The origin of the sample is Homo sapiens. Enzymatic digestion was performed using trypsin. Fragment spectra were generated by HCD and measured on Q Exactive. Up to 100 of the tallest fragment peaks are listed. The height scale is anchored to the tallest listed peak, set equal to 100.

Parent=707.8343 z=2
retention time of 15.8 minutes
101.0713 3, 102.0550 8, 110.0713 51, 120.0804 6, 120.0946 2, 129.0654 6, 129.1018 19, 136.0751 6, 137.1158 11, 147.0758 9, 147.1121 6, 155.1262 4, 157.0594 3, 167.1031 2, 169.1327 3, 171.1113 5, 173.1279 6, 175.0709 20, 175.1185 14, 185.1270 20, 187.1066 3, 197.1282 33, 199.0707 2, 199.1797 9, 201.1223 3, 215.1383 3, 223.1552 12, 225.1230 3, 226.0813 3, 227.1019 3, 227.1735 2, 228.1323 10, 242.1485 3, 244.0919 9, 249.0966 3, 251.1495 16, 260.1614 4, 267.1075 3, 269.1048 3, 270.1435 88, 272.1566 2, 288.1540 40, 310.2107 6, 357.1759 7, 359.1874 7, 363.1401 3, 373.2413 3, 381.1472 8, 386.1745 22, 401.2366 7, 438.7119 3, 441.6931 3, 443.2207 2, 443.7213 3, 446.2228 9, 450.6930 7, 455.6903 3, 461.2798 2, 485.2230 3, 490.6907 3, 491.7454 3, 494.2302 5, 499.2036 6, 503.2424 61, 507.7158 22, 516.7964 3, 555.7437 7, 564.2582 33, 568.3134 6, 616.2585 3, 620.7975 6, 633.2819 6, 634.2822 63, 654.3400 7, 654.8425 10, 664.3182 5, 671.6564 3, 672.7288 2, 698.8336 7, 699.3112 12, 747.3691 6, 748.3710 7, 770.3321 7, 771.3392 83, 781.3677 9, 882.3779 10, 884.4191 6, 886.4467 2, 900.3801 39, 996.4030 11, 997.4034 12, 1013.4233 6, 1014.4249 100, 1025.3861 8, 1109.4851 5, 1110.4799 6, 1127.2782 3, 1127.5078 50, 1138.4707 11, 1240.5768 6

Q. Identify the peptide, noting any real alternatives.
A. SSIINEHMGSSSR[+10.0083]
Reliability: 0.99

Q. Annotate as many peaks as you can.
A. 185.1270 y1; 272.1566 y2; 359.1874 y3; 446.2228 y4; 503.2424 y5; 634.2822 y6; 771.3392 y7; 386.1745 y7++; 900.3801 y8; 450.6930 y8++; 1014.4249 y9; 507.7158 y9++; 1127.5078 y10; 564.2582 y10++; 1240.5768 y11; 620.7975 y11++; 664.3182 y12++; 175.0709 b2; 288.1540 b3; 401.2366 b4; 485.2230 b9++; 882.3779 y8-H2O; 441.6931 y8-H2O++; 996.4030 y9-H2O; 997.4034 y9-NH3; 499.2036 y9-NH3++; 1109.4851 y10-H2O; 1110.4799 y10-NH3; 555.7437 y10-NH3++; 157.0594 b2-H2O; 270.1435 b3-H2O; 147.0758 a2; 260.1614 a3; 373.2413 a4; 698.8336 prec-H2O++; 699.3112 prec-NH3++; 173.1279 internal-SI-CO; 199.1797 internal-II-CO; 201.1223 internal-SI; 226.0813 internal-NE-H2O; 227.1735 internal-II; 228.1323 internal-IN; 244.0919 internal-NE; 249.0966 internal-EH-H2O; 267.1075 internal-EH; 269.1048 internal-HM; 357.1759 internal-INE; 363.1401 internal-NEH-H2O; 381.1472 internal-NEH; 494.2302 internal-INEH; 102.0550 E immonium; 110.0713 H immonium

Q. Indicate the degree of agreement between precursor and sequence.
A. A theoretical m/z of 707.8346 puts the error at -0.4 ppm.